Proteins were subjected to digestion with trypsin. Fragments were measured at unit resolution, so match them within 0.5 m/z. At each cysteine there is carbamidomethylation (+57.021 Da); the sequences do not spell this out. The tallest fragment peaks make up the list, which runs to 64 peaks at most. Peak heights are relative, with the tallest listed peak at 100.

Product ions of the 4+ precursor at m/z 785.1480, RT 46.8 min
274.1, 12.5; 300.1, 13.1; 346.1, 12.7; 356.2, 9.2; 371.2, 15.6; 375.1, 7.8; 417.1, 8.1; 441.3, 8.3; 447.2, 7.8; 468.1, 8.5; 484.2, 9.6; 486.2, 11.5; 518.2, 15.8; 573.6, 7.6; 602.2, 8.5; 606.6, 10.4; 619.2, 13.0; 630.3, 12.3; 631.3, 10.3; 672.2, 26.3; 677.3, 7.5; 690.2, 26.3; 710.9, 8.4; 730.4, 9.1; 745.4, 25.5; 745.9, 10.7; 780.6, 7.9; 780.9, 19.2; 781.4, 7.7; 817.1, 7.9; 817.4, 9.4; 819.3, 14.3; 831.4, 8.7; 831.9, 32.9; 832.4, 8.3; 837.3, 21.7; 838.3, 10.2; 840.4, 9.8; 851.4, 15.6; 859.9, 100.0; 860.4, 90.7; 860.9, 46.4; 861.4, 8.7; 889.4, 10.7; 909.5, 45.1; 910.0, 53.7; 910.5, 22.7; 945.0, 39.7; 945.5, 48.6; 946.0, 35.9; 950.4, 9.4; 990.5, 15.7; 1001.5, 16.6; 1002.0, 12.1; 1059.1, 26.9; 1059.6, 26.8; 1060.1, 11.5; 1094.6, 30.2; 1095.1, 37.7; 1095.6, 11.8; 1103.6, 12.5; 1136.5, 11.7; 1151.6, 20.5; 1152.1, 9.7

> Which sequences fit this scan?
SGETEDAFIADLAVGTAAGQIKTGSLSRTDR, probability 99%

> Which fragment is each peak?
y17²⁺: 859.9
y18²⁺: 910.0
y19²⁺: 945.5
y22²⁺: 1095.1
y16²⁺: 831.9
y21²⁺: 1059.1
b7-H2O: 672.2
b7: 690.2
y14²⁺: 745.4
b8: 837.3
y23²⁺: 1151.6
y20²⁺: 1001.5
b8-H2O: 819.3
b6: 619.2
b3: 274.1
y10-NH3: 1103.6
b11: 1136.5
b5-H2O: 486.2
b8+i: 838.3
b9: 950.4
y24³⁺: 817.1
b4: 375.1
y17³⁺: 573.6

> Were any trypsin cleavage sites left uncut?
2 missed: after K22 and R28.